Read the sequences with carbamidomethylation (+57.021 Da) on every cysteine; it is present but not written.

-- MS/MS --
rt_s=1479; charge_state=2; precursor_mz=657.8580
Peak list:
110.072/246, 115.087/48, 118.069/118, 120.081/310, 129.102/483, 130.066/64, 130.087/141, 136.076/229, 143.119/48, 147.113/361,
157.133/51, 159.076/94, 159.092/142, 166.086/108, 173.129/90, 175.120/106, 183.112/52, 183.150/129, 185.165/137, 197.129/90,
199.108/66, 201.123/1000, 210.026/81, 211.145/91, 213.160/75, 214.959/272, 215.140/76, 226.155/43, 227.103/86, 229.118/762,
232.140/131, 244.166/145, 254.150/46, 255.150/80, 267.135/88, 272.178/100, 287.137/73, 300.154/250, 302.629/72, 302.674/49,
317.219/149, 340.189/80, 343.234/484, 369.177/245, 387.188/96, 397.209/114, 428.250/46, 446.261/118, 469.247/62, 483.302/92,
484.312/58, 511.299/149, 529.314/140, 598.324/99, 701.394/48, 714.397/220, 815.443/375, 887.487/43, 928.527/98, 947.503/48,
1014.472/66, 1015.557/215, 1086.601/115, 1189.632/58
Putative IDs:
  DLASITGQWPVK, 0.99
Molecular formula: C60H95N15O18
Precursor mass error: +2.7 ppm
Matched intensity: 55%
Bonds covered: 8 of 11
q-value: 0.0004
Taxon: Brachypodium distachyon
Observed mass: 1313.701 Da
Order not shown by the fragments: D1-L2, G7-Q8, P10-V11
Ions assigned: 129.10 -> y1-H2O; 130.09 -> y1-NH3; 147.11 -> y1; 159.08 -> int AS; 159.09 -> W immonium; 197.13 -> int PV; 201.12 -> a2; 215.14 -> int IT; 229.12 -> b2; 287.14 -> int TGQ; 300.15 -> b3; 343.23 -> y3; 369.18 -> b4-H2O; 387.19 -> b4; 529.31 -> y4; 714.40 -> y6; 815.44 -> y7; 928.53 -> y8; 1015.56 -> y9; 1086.60 -> y10

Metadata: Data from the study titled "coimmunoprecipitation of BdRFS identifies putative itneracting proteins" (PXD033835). Biological source: Brachypodium distachyon. Recorded for this sample: material: leaf; health: healthy; extract: co-immunoprecipitation eluate, in-gel trypsin digest. The proteins underwent trypsin digestion. Acquisition: HCD on Q Exactive HF.